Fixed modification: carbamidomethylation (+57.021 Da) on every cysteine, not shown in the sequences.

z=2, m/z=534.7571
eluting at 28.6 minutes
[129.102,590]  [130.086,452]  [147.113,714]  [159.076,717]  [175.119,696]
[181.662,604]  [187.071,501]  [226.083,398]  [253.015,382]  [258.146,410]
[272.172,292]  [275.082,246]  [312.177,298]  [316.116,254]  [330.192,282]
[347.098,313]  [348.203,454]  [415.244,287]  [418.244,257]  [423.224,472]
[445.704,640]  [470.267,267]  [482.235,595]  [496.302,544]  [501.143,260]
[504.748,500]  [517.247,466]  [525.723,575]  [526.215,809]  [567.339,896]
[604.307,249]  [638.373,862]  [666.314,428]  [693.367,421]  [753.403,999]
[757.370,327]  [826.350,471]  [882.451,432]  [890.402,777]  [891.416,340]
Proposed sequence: DAEDAAAIHR
Confidence in the match: 0.99
Modifications: none
Formula: C43H69N15O17
Monoisotopic mass: 1067.4996 Da
Cleavages seen: 7 of 9
Source protein: Ribonuclease VapC15 (vapC15, P9WF97)
Location: 73-82
Order not fixed by the main ion series: D1-A2, A7-I8
Matched peaks: 753.40 = y7, 567.34 = y5, 638.37 = y6, 159.08 = a2, 175.12 = y1, 496.30 = y4, 187.07 = b2, 882.45 = y8, 312.18 = y2, 316.12 = b3

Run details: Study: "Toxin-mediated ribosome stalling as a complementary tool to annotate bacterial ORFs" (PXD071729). The sample was sourced from Mycobacterium tuberculosis H37Rv. The protein sample was treated with trypsin for digestion. These spectra were measured on Orbitrap Eclipse.